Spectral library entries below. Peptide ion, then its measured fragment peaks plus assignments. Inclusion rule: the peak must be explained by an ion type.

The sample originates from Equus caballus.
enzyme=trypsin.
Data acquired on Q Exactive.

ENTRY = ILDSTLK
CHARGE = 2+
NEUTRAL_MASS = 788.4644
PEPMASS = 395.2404
# MZ rel_int assignment
101.11 0.076 K immonium
129.10 0.838 y1-H2O
130.09 0.486 y1-NH3
147.11 1.000 y1
171.08 0.150 ST-H2O internal
187.14 0.218 TL-CO internal
189.09 0.132 ST internal
197.13 0.064 TL-H2O internal
199.18 0.934 a2
201.12 0.206 LD-CO internal
203.07 0.039 DS internal
215.14 0.160 TL internal
227.18 0.144 b2
229.12 0.317 LD internal
242.19 0.127 y2-H2O
260.20 0.652 y2
286.10 0.897 DST-H2O internal
298.14 0.176 LDS-H2O internal
304.11 0.238 DST internal
316.15 0.302 LDS internal
342.20 0.040 b3
343.23 0.091 y3-H2O
361.24 0.470 y3
417.20 0.182 LDST internal
448.28 0.441 y4
512.27 0.068 b5-H2O
545.29 0.082 y5-H2O
563.30 0.782 y5
658.38 0.101 y6-H2O
676.39 0.856 y6
$$$$
ID confidence: strong, 85%
Could also be: IVTDLTK (very weak, 5%)

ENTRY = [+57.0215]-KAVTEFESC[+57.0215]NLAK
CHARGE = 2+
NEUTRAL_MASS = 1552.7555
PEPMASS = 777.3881
# MZ rel_int assignment
102.06 0.066 E immonium
120.08 0.087 F immonium
129.10 0.222 y1-H2O
130.09 0.156 y1-NH3
133.04 0.064 C(cam) immonium
143.12 0.055 AV-CO internal
147.11 0.168 y1
171.11 0.050 AV internal
186.12 1.000 b1
200.14 0.041 y2-H2O
201.12 0.049 y2-NH3
218.15 0.208 y2
229.17 0.089 a2
231.10 0.064 TE internal
239.15 0.118 b2-H2O
240.13 0.285 b2-NH3
257.16 0.161 b2
275.08 0.055 C[+57.0215]N internal
277.12 0.047 EF internal
331.23 0.068 y3
356.23 0.100 b3
362.11 0.075 SC[+57.0215]N internal
388.17 0.040 C[+57.0215]NL internal
445.28 0.093 y4
475.20 0.030 SC[+57.0215]NL internal
507.21 0.046 TEFE internal
605.31 0.078 y5
692.34 0.171 y6
821.38 0.092 y7
862.43 0.053 b7
968.45 0.125 y8
1097.49 0.081 y9
1198.54 0.249 y10
1223.54 0.092 b10
1297.61 0.221 y11
1368.65 0.146 y12
$$$$
ID confidence: strong, 85%

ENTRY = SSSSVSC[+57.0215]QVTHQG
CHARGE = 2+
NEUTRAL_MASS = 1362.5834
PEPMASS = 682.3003
# MZ rel_int assignment
101.07 0.166 Q immonium
110.07 0.501 H immonium
133.04 0.146 C(cam) immonium
147.08 0.635 a2
157.06 0.504 b2-H2O
159.11 0.253 SV-CO internal
175.07 1.000 b2
186.09 0.177 y2-H2O
187.07 0.192 y2-NH3
187.11 0.119 SV internal
204.10 0.290 y2
228.13 0.116 QV internal
239.11 0.599 TH internal
244.09 0.565 b3-H2O
248.07 0.166 SC[+57.0215] internal
266.12 0.298 HQ internal
331.13 0.489 b4-H2O
338.18 0.115 VTH internal
341.16 0.715 y3
376.13 0.159 SC[+57.0215]Q internal
425.18 0.132 y4-NH3
430.19 0.110 b5-H2O
442.20 0.516 y4
475.20 0.068 VSC[+57.0215]Q internal
541.27 0.188 y5
652.30 0.108 y6-NH3
829.36 0.189 y7
899.37 0.114 y8-NH3
916.39 0.681 y8
1015.46 0.125 y9
$$$$
ID confidence: very strong, 99%